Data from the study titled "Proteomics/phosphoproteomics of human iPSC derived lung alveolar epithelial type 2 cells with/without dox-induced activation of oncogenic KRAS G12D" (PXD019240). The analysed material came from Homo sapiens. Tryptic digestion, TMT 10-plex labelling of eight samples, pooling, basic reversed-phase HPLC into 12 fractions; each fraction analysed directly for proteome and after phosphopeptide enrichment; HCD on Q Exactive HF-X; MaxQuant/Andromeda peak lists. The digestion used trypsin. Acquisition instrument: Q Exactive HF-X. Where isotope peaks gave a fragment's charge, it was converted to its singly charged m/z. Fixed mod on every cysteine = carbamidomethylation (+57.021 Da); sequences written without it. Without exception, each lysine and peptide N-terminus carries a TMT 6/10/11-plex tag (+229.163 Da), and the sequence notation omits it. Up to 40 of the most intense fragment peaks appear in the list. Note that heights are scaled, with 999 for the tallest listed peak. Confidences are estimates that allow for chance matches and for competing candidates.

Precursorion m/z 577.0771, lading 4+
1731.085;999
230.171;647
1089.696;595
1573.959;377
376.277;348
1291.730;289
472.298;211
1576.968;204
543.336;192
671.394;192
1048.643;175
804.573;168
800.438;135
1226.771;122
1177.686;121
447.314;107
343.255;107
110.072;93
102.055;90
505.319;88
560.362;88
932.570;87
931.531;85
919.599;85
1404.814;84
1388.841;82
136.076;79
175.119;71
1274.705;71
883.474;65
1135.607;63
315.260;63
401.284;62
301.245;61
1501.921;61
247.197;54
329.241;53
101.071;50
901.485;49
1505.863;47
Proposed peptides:
  LEAQETLNEEDKAK 0.99
Formula: C91[13C]12H172N21[15N]3O34 | Calculated mass: 2304.2781 Da | Precursor mass error: +0.5 ppm | From protein: Bromodomain adjacent to zinc finger domain protein 2A (BAZ2A, Q9UIF9) | Measured neutral mass: 2304.279 Da | Order taken from the database: none
Fragment ions:
intact tag 230.171
y1 376.277
y7 1291.730
b2 472.298
b3 543.336
b4 671.394
y5 1048.643
y3 804.573
b5 800.438
y6 1177.686
y2 447.314
b1 343.255
imm. E 102.055
y4 919.599
y8 1404.814
y7-NH3 1274.705
b6-H2O 883.474
a1 315.260
imm. Q 101.071
b6 901.485
y9 1505.863